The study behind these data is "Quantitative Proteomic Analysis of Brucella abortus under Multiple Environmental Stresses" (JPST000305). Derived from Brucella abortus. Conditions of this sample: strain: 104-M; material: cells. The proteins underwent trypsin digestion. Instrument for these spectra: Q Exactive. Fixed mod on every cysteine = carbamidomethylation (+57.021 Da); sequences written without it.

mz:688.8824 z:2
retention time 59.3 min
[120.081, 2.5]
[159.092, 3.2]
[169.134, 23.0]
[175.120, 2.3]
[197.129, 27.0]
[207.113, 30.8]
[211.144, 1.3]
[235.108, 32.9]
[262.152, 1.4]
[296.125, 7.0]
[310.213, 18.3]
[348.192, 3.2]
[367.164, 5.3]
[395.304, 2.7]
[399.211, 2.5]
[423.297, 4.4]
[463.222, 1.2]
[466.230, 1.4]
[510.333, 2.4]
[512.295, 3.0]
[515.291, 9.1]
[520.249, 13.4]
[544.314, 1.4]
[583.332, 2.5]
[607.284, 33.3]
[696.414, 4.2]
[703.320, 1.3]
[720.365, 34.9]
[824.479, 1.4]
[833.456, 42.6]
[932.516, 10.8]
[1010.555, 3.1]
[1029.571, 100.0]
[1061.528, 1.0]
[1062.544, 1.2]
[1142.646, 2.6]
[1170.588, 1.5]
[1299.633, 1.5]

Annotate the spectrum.
175.120 (y1 +R); 262.152 (y2 +S); 463.222 (y5 +GSG); 520.249 (y6 +G); 607.284 (y7 +S); 720.365 (y8 +I); 833.456 (y9 +I); 932.516 (y10 +V); 1029.571 (y11 +P); 515.291 (y11^2+); 1142.646 (y12 +I); 235.108 (b2 +SF); 348.192 (b3 +I); 544.314 (b5 +PV); 207.113 (a2); 169.134 (int PV-CO); 197.129 (int PV); 211.144 (int IP); 310.213 (int IPV); 423.297 (int IPVI); 510.333 (int PVIIS); 120.081 (immonium F)

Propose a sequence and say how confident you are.
- SFIPVIISGGSGSR (high, 99%)

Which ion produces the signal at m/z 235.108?
At m/z 235.108: b2, corresponding to the first 2 residues (SF), charge 1+.

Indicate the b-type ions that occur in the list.
b2, b3 and b5.